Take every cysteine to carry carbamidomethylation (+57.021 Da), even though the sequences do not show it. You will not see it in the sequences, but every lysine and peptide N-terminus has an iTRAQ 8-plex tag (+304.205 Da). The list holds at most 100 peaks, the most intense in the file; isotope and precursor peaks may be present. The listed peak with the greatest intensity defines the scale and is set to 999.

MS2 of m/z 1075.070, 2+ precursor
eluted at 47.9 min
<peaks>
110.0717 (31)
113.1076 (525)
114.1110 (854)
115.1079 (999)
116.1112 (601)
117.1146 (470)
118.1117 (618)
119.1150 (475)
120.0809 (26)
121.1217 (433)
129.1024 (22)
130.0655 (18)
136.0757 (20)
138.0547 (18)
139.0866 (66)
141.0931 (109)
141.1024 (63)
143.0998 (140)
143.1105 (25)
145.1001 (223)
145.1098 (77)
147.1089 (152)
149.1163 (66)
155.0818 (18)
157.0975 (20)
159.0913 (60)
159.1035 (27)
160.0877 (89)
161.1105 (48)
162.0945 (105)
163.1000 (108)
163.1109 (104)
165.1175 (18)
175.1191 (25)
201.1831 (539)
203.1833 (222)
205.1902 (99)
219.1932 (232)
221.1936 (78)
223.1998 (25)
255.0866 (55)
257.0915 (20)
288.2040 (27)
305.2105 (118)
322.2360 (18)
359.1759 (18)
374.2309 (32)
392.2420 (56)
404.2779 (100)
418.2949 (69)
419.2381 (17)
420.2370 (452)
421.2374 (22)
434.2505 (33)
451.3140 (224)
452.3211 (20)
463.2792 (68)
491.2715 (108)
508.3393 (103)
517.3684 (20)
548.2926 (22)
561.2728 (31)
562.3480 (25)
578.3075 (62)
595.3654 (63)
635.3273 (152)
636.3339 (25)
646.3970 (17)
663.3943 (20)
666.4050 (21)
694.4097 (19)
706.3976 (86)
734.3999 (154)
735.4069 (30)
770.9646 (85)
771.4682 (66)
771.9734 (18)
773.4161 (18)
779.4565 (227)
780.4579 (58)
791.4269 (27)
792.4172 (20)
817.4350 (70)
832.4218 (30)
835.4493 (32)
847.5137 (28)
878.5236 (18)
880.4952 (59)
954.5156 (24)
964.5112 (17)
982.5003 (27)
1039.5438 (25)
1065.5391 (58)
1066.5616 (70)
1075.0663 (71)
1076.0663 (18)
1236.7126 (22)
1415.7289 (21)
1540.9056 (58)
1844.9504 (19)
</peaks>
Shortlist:
* DASGVTFTWTPSSGK (0.99)
Chemical formula: C82[13C]14H149N23[15N]2O30; Calculated mass: 2148.1313 Da; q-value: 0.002; Taxon: Homo sapiens; Observed mass: 2148.125 Da
Peak labels: {"113.1076": "reporter", "114.1110": "reporter", "115.1079": "reporter", "116.1112": "reporter", "117.1146": "reporter", "118.1117": "reporter", "119.1150": "reporter", "121.1217": "reporter", "159.0913": "immonium W", "305.2105": "tag ion", "392.2420": "a1", "420.2370": "b1", "421.2374": "b1 M+1", "451.3140": "y1", "452.3211": "y1 M+1", "463.2792": "a2", "491.2715": "b2", "508.3393": "y2", "578.3075": "b3", "595.3654": "y3", "635.3273": "b4", "636.3339": "b4 M+1", "706.3976": "a5", "734.3999": "b5", "735.4069": "b5 M+1", "779.4565": "y5", "780.4579": "y5 M+1", "817.4350": "b6-H2O", "835.4493": "b6", "880.4952": "y6", "954.5156": "a7", "964.5112": "b7-H2O", "982.5003": "b7", "1065.5391": "b8-H2O", "1066.5616": "precursor-NH3++", "1075.0663": "precursor++", "1415.7289": "y10"}

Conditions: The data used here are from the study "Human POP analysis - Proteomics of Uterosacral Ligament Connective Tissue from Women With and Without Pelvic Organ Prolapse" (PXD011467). The sample under study is from Homo sapiens. Recorded for this sample: material: uterosacral ligament connective tissue. For digestion, trypsin was used. These spectra were measured on Q Exactive.